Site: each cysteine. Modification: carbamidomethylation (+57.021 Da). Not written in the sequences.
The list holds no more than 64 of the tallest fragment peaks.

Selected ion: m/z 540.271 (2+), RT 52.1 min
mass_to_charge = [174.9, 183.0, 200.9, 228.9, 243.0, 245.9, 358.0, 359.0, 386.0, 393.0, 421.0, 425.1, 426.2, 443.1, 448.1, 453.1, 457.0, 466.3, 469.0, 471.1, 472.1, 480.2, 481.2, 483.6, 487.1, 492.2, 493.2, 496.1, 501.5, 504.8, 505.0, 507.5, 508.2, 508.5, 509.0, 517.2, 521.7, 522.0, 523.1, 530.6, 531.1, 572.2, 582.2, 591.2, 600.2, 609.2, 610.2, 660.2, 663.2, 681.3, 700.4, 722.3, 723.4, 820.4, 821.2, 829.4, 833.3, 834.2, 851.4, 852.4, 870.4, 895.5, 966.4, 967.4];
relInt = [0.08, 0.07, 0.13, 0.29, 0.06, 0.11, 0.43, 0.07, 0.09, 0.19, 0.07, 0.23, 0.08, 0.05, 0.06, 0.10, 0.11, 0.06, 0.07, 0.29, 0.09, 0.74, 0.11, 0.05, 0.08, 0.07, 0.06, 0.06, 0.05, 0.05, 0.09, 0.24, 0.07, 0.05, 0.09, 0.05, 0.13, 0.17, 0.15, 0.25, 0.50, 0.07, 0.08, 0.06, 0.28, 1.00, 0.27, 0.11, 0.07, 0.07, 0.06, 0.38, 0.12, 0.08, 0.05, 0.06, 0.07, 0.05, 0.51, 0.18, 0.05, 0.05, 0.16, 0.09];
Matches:
1) LDELESFAR (99%)
Mods: none; Theoretical neutral mass: 1078.5295 Da; Bond coverage: 8 of 8; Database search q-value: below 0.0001; Stretches of unproven order: none
Peaks accounted for:
y1	174.9
y2	245.9
y3	393.0
y4	480.2
y5	609.2
y6	722.3
y7	851.4
y8	966.4
y8^2+	483.6
b3	358.0
b4	471.1
b5	600.2
y5-H2O	591.2
y7-H2O	833.3
b4-H2O	453.1
b5-H2O	582.2
a2	200.9
a4	443.1
a5	572.2
precursor-H2O^2+	531.1
b3 isotope	359.0
b4 isotope	472.1
y4 isotope	481.2
y5 isotope	610.2
y6 isotope	723.4
y7 isotope	852.4
y8 isotope	967.4

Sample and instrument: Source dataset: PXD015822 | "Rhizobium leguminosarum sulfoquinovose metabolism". Organism(s): Rhizobium cf. leguminosarum. Experimental condition: material: whole cell lysate; treatment: sulfoquinovose. Digestion of the proteins employed trypsin. Mass spectrometer LTQ Orbitrap Elite, fragmentation CID. MS2 resolution: low (0.5 m/z tolerance).